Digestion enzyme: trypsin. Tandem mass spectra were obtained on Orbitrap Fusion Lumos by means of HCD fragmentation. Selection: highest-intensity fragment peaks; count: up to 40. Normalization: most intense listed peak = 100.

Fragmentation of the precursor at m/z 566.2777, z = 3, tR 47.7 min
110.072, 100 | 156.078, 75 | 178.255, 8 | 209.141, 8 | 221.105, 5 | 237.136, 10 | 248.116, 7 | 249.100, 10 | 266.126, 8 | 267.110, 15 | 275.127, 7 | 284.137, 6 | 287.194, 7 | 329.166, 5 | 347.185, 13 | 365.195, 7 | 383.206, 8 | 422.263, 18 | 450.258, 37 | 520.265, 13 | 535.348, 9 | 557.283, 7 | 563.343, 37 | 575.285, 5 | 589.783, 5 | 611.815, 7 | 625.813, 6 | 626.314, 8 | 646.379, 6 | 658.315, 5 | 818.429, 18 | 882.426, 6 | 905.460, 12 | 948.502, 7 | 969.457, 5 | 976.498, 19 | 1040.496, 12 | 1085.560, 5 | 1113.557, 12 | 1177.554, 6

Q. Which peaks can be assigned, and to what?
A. [(156.078, "y(1) +H"), (284.137, "y(2) +Q"), (383.206, "y(3) +V"), (520.265, "y(4) +H"), (329.166, "y(5)²⁺ +H"), (287.194, "b(1) +[TMT6plex]-G"), (450.258, "b(2) +Y"), (563.343, "b(3) +L"), (882.426, "b(6) +M[Oxidation]GD"), (969.457, "b(7) +S"), (1040.496, "b(8) +A"), (1177.554, "b(9) +H"), (266.126, "y(2)-H2O"), (267.110, "y(2)-NH3"), (365.195, "y(3)-H2O"), (646.379, "b(4)-CH4SO"), (818.429, "b(6)-CH4SO"), (905.460, "b(7)-CH4SO"), (976.498, "b(8)-CH4SO"), (1113.557, "b(9)-CH4SO"), (422.263, "a(2)"), (535.348, "a(3)"), (209.141, "int(HV-CO)"), (237.136, "int(HV)"), (275.127, "int(HH)"), (110.072, "immonium H")]

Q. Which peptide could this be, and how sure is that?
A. [TMT6plex]-GYLM[Oxidation]GDSAHHVQH [firm]

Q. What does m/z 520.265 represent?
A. For m/z 520.265, the assignment is y(4): the last 4 residues (HVQH), charge 1+.